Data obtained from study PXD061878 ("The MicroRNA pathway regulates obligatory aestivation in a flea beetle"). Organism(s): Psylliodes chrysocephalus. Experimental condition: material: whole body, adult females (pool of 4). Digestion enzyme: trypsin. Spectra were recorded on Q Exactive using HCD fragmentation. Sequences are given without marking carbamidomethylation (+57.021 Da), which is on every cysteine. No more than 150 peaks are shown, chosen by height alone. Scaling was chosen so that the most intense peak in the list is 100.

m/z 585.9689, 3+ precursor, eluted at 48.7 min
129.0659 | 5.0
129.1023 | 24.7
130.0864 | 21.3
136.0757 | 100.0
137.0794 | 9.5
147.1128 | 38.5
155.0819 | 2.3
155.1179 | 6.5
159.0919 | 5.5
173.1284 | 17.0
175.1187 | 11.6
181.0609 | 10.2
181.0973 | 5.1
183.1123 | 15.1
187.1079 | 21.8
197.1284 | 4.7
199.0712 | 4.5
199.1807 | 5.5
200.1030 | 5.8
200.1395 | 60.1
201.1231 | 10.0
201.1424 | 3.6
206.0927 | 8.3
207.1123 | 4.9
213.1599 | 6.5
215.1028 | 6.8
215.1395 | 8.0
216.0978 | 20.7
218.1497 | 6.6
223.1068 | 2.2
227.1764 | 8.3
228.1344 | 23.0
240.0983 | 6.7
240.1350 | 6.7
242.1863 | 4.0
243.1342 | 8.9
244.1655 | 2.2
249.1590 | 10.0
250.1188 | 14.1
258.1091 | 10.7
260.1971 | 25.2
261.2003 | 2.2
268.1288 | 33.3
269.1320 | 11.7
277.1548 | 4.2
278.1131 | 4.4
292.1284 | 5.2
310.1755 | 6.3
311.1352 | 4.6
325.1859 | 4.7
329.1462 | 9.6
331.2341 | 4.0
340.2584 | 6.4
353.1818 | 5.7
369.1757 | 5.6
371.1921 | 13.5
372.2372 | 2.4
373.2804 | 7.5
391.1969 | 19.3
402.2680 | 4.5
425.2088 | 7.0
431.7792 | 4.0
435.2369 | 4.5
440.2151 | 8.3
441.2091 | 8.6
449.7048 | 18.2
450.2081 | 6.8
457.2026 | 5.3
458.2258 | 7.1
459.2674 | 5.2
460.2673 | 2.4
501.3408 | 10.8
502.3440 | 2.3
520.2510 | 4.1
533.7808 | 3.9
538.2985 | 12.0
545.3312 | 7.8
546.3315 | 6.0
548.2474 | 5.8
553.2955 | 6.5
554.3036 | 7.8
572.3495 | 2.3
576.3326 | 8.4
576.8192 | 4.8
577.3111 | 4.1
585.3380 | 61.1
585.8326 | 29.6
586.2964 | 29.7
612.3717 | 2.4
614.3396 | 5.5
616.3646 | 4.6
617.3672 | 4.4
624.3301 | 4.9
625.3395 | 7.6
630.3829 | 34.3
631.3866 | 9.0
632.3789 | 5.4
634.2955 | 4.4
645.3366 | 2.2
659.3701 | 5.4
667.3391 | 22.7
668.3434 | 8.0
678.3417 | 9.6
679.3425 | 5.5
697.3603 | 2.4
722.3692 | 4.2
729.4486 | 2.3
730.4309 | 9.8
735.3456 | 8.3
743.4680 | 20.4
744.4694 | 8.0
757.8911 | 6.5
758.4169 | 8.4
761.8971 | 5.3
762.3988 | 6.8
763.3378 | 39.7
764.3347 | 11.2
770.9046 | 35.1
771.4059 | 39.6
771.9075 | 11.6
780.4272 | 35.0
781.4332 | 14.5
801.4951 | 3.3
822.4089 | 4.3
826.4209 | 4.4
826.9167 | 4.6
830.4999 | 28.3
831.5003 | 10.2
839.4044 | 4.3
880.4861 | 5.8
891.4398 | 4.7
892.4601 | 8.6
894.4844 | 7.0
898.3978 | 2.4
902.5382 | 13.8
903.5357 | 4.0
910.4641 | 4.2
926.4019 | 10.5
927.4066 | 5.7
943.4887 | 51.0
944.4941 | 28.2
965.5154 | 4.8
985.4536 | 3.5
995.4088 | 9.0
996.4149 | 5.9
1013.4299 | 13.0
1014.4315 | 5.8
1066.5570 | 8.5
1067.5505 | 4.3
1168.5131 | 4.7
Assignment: SQFRDEYSLEQILK
Probability correct: 0.99
Modified residues: none | Error: +0.5 ppm | Cleavages seen: 10 of 13 | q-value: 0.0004 | Precursor neutral mass: 1754.885 Da | Stretches of unproven order: S1-Q2, F3-D5
Peak assignments:
136.0757 Imm-Y
763.3378 b6
771.4059 y12++ isotope
147.1128 y1
770.9046 y12++
630.3829 y5
830.4999 y7
260.1971 y2
129.1023 y1-H2O
130.0864 y1-NH3
216.0978 b2
743.4680 y6
371.1921 int(LEQ)
1013.4299 b8
771.9075 y12++ 2nd isotope
764.3347 b6 isotope
501.3408 y4
926.4019 b7
831.5003 y7 isotope
137.0794 Imm-Y isotope
631.3866 y5 isotope
735.3456 a6
744.4694 y6 isotope
373.2804 y3
458.2258 int(SLEQ)
762.3988 y12-NH3++
553.2955 y9-NH3++
548.2474 int(FRDE)
1014.4315 b8 isotope
927.4066 b7 isotope
353.1818 int(LEQ-H2O)
761.8971 y12-H2O++
826.9167 y13-NH3++ isotope
199.0712 b2-NH3
826.4209 y13-NH3++
634.2955 b5
242.1863 y2-H2O
612.3717 y5-H2O
372.2372 y6++
502.3440 y4 isotope
261.2003 y2 isotope